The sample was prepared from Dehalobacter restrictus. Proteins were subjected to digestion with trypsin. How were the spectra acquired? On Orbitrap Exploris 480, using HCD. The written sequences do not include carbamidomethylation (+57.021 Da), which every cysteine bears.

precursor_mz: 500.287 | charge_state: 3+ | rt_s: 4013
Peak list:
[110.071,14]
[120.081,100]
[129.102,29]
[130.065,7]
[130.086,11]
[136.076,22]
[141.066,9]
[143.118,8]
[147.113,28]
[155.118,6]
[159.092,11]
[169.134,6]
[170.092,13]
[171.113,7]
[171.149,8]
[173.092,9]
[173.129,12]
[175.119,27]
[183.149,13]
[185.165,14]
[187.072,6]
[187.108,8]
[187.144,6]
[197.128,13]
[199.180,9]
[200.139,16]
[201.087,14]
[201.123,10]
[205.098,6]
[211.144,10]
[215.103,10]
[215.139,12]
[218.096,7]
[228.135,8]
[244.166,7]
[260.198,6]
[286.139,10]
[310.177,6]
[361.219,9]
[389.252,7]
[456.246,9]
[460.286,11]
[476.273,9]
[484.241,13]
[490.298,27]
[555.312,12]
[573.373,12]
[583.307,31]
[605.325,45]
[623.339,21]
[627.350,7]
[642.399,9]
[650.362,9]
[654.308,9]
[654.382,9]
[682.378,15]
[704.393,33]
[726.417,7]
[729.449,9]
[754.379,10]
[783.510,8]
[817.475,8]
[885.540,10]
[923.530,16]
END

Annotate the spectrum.
175.119 -> y1, 389.252 -> y3, 490.298 -> y4, 605.325 -> y5, 704.393 -> y6, 817.475 -> y7, 197.128 -> b2, 583.307 -> b6, 682.378 -> b7, 169.134 -> a2, 555.312 -> a6, 654.382 -> a7, 484.241 -> internal PDTGL

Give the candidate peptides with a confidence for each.
VPDTGLVIVDTTLR, 99%

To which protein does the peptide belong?
Homocitrate synthase (nifV, A0A857DKU3), residues 4 to 17.

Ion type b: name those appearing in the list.
b2, b6 and b7.

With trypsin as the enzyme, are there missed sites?
It has none.